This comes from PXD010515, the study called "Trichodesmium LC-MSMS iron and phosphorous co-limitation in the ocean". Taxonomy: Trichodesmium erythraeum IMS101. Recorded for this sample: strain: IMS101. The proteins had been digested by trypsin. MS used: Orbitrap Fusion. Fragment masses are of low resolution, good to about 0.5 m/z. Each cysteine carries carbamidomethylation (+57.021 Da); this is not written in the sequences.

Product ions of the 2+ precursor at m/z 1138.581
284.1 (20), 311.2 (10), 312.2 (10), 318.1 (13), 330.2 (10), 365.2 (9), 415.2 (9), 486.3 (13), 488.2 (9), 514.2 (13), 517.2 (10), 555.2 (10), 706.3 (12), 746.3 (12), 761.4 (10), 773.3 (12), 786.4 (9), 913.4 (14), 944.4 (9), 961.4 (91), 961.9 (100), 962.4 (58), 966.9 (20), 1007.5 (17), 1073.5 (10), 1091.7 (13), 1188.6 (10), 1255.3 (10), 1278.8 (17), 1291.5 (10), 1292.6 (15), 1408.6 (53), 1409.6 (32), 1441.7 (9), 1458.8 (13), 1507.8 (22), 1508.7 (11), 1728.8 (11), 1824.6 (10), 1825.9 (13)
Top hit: LIGAPPGYVGYDEGGQLTEAIR
Match probability: 90%
Intensity explained: 40%
Protein: Chaperone protein ClpB (clpB, Q118T1)
Protein positions: 652-673
Taxon: Trichodesmium erythraeum
Measured neutral mass: 2275.147 Da
Order taken from the database: L1-G3, P6-Y8, G10-Y11, G14-T18, E19-R22
Annotation: b3 284.1 | y4 488.2 | y17²⁺ 913.4 | y9 944.4 | y18²⁺ 961.9 | y10 1073.5 | y11 1188.6 | y13 1408.6 | y13 iso1 1409.6 | y14 1507.8 | y14 iso1 1508.7 | y17 1824.6